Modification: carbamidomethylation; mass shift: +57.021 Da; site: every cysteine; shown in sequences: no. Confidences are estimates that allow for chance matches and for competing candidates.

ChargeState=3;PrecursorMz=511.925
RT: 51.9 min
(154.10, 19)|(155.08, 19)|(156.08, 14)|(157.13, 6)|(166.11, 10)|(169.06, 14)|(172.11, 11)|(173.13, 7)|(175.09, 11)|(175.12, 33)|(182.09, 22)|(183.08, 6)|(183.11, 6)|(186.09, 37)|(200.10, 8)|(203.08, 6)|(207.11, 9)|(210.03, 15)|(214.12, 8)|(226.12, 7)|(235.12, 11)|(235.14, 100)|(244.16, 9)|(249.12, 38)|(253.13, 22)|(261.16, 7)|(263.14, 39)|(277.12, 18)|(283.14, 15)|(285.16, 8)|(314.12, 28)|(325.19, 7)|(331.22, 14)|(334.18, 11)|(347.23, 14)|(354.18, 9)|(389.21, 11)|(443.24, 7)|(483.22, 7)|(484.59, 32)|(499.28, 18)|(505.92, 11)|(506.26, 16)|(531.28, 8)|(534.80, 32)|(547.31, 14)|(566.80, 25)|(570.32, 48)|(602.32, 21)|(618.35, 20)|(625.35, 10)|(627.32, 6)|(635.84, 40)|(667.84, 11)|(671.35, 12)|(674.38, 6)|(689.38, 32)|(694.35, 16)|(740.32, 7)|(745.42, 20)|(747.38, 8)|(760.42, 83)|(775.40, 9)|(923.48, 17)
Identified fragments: 166.11 -> y2 2+, 172.11 -> a2, 175.12 -> y1, 182.09 -> b2-H2O, 183.08 -> b2-NH3, 200.10 -> b2, 314.12 -> b3-NH3, 331.22 -> y2, 443.24 -> y3-NH3, 499.28 -> y8-CH4SO 2+, 505.92 -> precursor-H2O 3+, 506.26 -> precursor-H2O 3+ 13C, 531.28 -> y8 2+, 534.80 -> y9-CH4SO 2+, 566.80 -> y9 2+, 570.32 -> y10-CH4SO 2+, 602.32 -> y10 2+, 635.84 -> y11-CH4SO 2+, 667.84 -> y11 2+, 694.35 -> y12-H2O 2+
Best match: QAMAANQLM[Oxidation]VERR, 0.99
Modifications: oxidation on M9; Chemical formula: C61H108N22O20S2; Share of listed intensity explained: 33%; Cleavages seen: 6 of 12; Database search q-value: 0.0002; Source protein: Crotonyl-CoA reductase (ccrA, Q5LXF6); Location: 363-375; Measured neutral mass: 1532.753 Da; Residues whose order the peaks leave open: Q1-A2, N6-E11

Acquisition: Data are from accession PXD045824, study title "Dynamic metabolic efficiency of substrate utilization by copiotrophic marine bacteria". The study covers Alteromonas macleodii and Ruegeria pomeroyi DSS-3. Recorded for this sample: strain: DSS-3; material: cells; medium: acetate. Peptides were generated by digestion with trypsin. The spectra were recorded on Orbitrap Fusion.